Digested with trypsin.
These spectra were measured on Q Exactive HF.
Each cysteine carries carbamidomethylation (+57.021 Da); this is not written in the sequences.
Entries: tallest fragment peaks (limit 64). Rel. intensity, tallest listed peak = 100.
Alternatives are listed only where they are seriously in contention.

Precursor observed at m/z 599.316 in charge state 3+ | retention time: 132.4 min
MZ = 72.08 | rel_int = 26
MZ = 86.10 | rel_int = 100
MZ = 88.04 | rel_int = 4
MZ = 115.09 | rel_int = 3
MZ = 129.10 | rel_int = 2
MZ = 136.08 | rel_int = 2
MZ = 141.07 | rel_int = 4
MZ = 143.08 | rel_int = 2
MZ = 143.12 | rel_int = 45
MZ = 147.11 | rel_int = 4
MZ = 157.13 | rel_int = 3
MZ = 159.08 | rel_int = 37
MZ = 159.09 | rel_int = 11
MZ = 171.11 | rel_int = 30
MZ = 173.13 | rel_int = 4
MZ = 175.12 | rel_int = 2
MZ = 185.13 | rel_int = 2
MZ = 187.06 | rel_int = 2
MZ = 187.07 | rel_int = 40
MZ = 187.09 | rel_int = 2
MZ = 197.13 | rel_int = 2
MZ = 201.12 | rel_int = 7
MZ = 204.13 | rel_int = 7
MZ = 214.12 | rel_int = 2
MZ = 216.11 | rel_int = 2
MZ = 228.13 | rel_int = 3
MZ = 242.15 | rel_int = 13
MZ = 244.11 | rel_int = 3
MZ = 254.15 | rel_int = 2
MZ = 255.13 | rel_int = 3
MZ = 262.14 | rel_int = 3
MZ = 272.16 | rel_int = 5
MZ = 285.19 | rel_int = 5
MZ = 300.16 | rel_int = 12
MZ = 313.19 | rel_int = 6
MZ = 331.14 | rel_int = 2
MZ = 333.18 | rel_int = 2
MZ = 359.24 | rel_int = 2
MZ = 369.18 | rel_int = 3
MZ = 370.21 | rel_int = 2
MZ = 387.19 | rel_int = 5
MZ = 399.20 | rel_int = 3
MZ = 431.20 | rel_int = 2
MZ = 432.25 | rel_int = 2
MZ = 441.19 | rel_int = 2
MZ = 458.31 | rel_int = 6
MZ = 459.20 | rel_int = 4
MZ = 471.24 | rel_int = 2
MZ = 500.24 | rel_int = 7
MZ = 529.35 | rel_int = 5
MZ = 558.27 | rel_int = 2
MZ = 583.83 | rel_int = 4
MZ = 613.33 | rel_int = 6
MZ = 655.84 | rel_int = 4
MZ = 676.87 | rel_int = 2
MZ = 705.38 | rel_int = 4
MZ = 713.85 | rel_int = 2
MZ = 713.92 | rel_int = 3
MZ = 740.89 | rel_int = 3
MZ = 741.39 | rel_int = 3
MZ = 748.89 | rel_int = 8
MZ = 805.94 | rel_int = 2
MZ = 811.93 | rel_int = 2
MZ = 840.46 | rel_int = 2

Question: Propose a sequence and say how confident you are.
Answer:
1. DALSGWGAVVNIITHDK	almost certain

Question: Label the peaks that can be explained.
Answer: 72.08 (Imm-V), 86.10 (Imm-L/I), 88.04 (a1), 129.10 (y1-H2O), 147.11 (y1), 157.13 (int AL-CO), 159.08 (a2), 159.09 (Imm-W), 173.13 (int LS-CO), 185.13 (int AL), 187.07 (b2), 201.12 (int LS), 214.12 (int VN), 216.11 (int GW-CO), 228.13 (int NI), 244.11 (int GW), 262.14 (y2), 272.16 (a3), 300.16 (b3), 331.14 (int SGW), 369.18 (b4-H2O), 387.19 (b4), 399.20 (y3), 500.24 (y4), 583.83 (y11²⁺), 613.33 (y5), 676.87 (y12²⁺), 705.38 (y13²⁺), 748.89 (y14²⁺), 840.46 (y7)
Likely also present: AVAAGILQDVHDAVVEGK/3 at m/z 597.99, with 171.11 (b2), 204.13 (y2), 242.15 (b3), 313.19 (b4), 333.18 (y3), 370.21 (b5), 432.25 (y4)